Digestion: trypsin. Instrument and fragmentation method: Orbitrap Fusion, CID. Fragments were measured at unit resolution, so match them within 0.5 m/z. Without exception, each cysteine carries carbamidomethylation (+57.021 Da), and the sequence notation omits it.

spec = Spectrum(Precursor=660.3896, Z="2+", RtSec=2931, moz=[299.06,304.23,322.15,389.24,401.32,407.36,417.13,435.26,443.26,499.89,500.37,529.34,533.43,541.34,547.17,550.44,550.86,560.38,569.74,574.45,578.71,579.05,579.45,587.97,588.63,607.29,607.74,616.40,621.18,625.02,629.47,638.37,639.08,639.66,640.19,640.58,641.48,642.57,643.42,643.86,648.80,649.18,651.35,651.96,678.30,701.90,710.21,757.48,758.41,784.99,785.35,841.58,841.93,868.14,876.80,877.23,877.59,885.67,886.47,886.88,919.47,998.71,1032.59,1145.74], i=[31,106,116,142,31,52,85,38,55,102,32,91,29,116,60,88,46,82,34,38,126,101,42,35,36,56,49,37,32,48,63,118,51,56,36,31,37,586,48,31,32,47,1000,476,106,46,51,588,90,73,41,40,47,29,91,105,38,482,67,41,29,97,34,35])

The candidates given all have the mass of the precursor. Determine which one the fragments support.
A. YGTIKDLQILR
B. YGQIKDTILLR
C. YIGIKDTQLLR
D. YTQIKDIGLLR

YGTIKDLQILR, option A. Matching the b and y ions to the spectrum gives 16 for A, 6 for B, 6 for C and 6 for D.

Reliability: very strong, 99%
Peak identities: 304.23 b3-H2O, 322.15 b3, 401.32 y3, 407.36 a4, 417.13 b4-H2O, 435.26 b4, 499.89 y8++, 529.34 y4, 541.34 y9-H2O++, 550.44 y9++, 579.05 y10++, 642.57 y5, 643.42 y5 isotope, 651.35 precursor-H2O++, 678.30 b6, 757.48 y6, 758.41 y6 isotope, 885.67 y7, 919.47 b8, 998.71 y8, 1032.59 b9, 1145.74 b10